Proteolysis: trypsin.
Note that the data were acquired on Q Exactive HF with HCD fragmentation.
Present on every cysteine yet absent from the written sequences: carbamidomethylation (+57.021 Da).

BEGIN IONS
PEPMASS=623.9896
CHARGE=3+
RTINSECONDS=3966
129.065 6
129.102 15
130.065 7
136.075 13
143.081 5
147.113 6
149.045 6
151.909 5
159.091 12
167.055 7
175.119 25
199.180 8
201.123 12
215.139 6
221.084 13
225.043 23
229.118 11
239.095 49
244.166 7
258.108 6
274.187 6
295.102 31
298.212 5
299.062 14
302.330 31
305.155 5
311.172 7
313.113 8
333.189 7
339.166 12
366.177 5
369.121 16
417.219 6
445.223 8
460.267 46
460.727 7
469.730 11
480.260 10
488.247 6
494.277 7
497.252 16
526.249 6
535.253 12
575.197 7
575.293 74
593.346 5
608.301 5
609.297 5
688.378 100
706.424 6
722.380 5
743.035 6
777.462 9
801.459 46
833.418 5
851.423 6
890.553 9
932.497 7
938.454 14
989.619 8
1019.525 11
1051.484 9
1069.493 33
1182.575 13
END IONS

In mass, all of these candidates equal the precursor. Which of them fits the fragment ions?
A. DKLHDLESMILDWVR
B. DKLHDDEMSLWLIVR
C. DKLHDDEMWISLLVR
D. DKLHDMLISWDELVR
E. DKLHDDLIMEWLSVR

Choice A (DKLHDLESMILDWVR). b and y ion matches: 18 for A, 5 for B, 5 for C, 5 for D and 5 for E.

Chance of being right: 99%
Fragment ions: 159.091 = immonium W; 175.119 = y1+; 201.123 = DL-CO internal; 229.118 = DL internal; 274.187 = y2+; 305.155 = b5++; 366.177 = LHD internal; 460.267 = y3+; 460.727 = b8-H2O++; 469.730 = b8++; 494.277 = b4+; 526.249 = b9-H2O++; 535.253 = b9++; 575.293 = y4+; 609.297 = b5+; 688.378 = y5+; 722.380 = b6+; 801.459 = y6+; 833.418 = b7-H2O+; 851.423 = b7+; 932.497 = y7+; 938.454 = b8+; 1019.525 = y8+; 1051.484 = b9-H2O+; 1069.493 = b9+; 1182.575 = b10+